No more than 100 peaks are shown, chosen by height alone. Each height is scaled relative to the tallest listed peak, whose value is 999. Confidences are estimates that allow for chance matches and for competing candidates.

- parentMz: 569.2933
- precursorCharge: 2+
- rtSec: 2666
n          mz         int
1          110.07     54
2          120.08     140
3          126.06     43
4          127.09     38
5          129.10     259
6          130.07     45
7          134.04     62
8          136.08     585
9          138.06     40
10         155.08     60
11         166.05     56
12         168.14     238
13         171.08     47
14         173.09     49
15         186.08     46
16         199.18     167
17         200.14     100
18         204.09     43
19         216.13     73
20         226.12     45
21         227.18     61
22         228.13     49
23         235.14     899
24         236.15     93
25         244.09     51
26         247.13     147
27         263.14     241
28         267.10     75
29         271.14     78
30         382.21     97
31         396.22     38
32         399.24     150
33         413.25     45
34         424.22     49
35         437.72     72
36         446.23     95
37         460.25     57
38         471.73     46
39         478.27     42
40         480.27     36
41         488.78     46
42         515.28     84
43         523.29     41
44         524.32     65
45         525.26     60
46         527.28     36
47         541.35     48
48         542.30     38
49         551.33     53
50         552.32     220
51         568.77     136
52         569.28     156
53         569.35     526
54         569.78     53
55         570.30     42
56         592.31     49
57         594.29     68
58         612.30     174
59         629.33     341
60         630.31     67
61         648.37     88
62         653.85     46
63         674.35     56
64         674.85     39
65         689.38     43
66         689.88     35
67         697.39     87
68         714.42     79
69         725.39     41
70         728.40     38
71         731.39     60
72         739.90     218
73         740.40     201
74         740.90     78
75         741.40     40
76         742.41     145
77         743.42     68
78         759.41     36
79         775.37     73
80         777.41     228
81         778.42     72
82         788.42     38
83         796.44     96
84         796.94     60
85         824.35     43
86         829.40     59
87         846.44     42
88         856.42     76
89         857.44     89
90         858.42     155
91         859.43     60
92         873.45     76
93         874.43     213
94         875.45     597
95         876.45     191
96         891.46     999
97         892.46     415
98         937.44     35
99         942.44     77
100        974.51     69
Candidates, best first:
  YVSKGLENID (confidence 99%)
Modified residues: none
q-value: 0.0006
From protein: NADH dehydrogenase [ubiquinone] 1 alpha subcomplex subunit 1 (NDUFA1, O15239)
Species: Homo sapiens
Precursor neutral mass: 1136.572 Da
Stretches of unproven order: G5-L6
Annotation: 891.46 is b8+; 235.14 is a2+; 875.45 is y8+; 136.08 is immonium Y; 892.46 is b8+ M+1; 263.14 is b2+; 777.41 is b7+; 874.43 is b8-NH3+; 876.45 is y8+ M+1; 858.42 is y8-NH3+; 247.13 is y2+; 200.14 is int NI-CO; 446.23 is b8++; 236.15 is a2+ M+1; 857.44 is y8-H2O+; 648.37 is b6+; 873.45 is b8-H2O+; 216.13 is int SK; 778.42 is b7+ M+1; 437.72 is b8-NH3++; 974.51 is y9+; 134.04 is y1+; 859.43 is y8-NH3+ M+1; 460.25 is b4-H2O+; 244.09 is int EN; 228.13 is int NI; 478.27 is b4+; 788.42 is y7+

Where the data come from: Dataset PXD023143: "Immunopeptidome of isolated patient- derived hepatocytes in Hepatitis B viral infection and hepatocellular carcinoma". The biological source of the sample is Homo sapiens. Sample conditions: extract: HLA-I bound peptides (immunoprecipitation). Enzyme: none (no digestion step). For these measurements the instrument was Orbitrap Fusion Lumos and fragmentation was done by HCD.